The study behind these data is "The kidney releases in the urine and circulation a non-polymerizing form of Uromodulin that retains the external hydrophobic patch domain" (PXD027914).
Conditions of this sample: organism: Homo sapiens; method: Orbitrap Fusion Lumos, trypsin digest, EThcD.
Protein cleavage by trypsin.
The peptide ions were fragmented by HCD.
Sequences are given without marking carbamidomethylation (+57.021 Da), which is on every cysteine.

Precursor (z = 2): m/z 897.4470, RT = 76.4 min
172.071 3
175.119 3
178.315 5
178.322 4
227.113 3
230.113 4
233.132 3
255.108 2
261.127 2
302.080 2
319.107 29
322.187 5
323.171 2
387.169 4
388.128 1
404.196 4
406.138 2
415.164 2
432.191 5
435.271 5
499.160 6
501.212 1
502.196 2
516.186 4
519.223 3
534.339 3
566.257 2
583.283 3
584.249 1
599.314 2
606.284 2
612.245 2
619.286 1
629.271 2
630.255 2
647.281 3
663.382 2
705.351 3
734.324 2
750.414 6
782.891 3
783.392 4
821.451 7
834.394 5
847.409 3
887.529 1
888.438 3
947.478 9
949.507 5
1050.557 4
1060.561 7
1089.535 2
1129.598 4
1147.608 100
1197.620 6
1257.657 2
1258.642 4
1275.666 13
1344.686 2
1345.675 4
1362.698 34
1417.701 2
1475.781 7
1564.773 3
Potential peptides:
1) GNM[Oxidation]ISQPTQASEVIFR, 99%
Chemical formula: C76H124N22O26S | Calculated mass: 1792.8778 Da | Mass error: +0.9 ppm | Cleavages seen: 14 of 15 | Observed mass: 1792.879 Da | Order taken from the database: G1-N2
Marked peaks: y1+ +R 175.12 | y2+ +F 322.19 | y3+ +I 435.27 | y4+ +V 534.34 | y5+ +E 663.38 | y6+ +S 750.41 | y7+ +A 821.45 | y8+ +Q 949.51 | y9+ +T 1050.56 | y10+ +P 1147.61 | y11+ +Q 1275.67 | y12+ +S 1362.70 | y13+ +I 1475.78 | b2+ +GN 172.07 | b3+ +M[Oxidation] 319.11 | b4+ +I 432.19 | b5+ +S 519.22 | b6+ +Q 647.28 | y10-H2O+ 1129.60 | y11-H2O+ 1257.66 | y11-NH3+ 1258.64 | y12-H2O+ 1344.69 | y12-NH3+ 1345.68 | b3-CH4SO+ 255.11 | b3-NH3+ 302.08 | b4-NH3+ 415.16 | b5-H2O+ 501.21 | b5-NH3+ 502.20 | b6-CH4SO+ 583.28 | b6-H2O+ 629.27 | b6-NH3+ 630.26 | a4+ 404.20 | a6+ 619.29 | precursor-H2O++ 888.44 | internal TQ 230.11 | internal M[Oxidation]I-CO 233.13 | internal M[Oxidation]I 261.13